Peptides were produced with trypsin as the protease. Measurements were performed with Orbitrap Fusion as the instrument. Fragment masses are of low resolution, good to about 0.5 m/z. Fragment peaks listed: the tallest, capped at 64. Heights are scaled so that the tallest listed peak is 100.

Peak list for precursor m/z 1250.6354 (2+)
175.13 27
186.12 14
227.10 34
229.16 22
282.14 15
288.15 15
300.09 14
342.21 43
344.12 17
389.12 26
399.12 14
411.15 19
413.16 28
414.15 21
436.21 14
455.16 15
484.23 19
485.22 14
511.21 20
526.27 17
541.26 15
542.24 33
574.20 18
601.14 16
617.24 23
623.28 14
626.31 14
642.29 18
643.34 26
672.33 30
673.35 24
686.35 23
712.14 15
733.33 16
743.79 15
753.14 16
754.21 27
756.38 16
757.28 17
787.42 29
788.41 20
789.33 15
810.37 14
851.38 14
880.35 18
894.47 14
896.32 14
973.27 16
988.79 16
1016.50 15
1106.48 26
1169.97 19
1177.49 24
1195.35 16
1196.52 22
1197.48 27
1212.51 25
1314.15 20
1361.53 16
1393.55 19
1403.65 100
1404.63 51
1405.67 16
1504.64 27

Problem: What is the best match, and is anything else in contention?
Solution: IDILPEWETPEAFGDDVAITIR - 99%

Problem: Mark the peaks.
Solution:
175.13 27 y1
186.12 14 n/a
227.10 34 n/a
229.16 22 b2
282.14 15 n/a
288.15 15 y2
300.09 14 n/a
342.21 43 b3
344.12 17 n/a
389.12 26 y3
399.12 14 n/a
411.15 19 n/a
413.16 28 n/a
414.15 21 n/a
436.21 14 n/a
455.16 15 b4
484.23 19 y4-H2O
485.22 14 n/a
511.21 20 n/a
526.27 17 n/a
541.26 15 n/a
542.24 33 n/a
574.20 18 n/a
601.14 16 n/a
617.24 23 n/a
623.28 14 n/a
626.31 14 n/a
642.29 18 n/a
643.34 26 n/a
672.33 30 y6
673.35 24 n/a
686.35 23 n/a
712.14 15 n/a
733.33 16 n/a
743.79 15 n/a
753.14 16 y14²⁺
754.21 27 n/a
756.38 16 n/a
757.28 17 n/a
787.42 29 y7
788.41 20 n/a
789.33 15 n/a
810.37 14 n/a
851.38 14 n/a
880.35 18 n/a
894.47 14 n/a
896.32 14 n/a
973.27 16 n/a
988.79 16 n/a
1016.50 15 n/a
1106.48 26 y10
1169.97 19 n/a
1177.49 24 y11
1195.35 16 n/a
1196.52 22 n/a
1197.48 27 n/a
1212.51 25 n/a
1314.15 20 n/a
1361.53 16 n/a
1393.55 19 n/a
1403.65 100 y13
1404.63 51 y13 iso1
1405.67 16 n/a
1504.64 27 y14